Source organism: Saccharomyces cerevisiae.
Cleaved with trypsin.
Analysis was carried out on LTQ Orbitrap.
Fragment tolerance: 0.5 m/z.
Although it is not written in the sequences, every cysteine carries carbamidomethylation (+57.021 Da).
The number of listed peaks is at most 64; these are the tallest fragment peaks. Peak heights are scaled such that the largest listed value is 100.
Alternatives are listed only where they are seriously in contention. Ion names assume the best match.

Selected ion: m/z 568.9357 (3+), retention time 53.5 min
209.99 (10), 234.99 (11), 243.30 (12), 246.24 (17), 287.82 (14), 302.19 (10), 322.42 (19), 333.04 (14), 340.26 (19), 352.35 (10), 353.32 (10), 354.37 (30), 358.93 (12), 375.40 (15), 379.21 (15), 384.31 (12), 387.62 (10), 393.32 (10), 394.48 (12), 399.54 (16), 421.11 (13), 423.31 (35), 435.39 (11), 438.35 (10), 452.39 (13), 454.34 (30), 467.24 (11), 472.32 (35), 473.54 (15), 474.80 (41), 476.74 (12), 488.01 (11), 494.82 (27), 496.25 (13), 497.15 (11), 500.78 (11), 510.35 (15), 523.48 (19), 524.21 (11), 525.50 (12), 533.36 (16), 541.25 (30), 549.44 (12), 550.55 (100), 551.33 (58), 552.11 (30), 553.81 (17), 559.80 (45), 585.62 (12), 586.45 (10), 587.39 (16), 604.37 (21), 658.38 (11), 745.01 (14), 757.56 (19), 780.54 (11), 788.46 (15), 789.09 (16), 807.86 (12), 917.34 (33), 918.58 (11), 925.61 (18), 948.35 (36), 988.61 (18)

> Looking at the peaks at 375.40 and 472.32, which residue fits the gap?
It works out to 96.92, which fits proline (P) (residue mass 97.05).

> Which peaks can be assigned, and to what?
375.40	y(3) +DLK
472.32	y(4) +P
788.46	y(7) +AMN
948.35	y(8) +C
474.80	y(8)(2+)
559.80	y(10)(2+) +AV
745.01	y(14)(2+)
587.39	b(6)
658.38	b(7) +A
757.56	b(8) +V
379.21	b(8)(2+)
917.34	b(9) +C
988.61	b(10) +A
494.82	b(10)(2+)
454.34	y(4)-H2O

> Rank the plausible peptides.
SEVAAEAVCAMNPDLK
Certainty: 99%

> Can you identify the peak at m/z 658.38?
Peak m/z 658.38 -> b(7): the first 7 residues (SEVAAEA), charge 1+.

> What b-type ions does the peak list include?
b6, b7, b8, b9 and b10.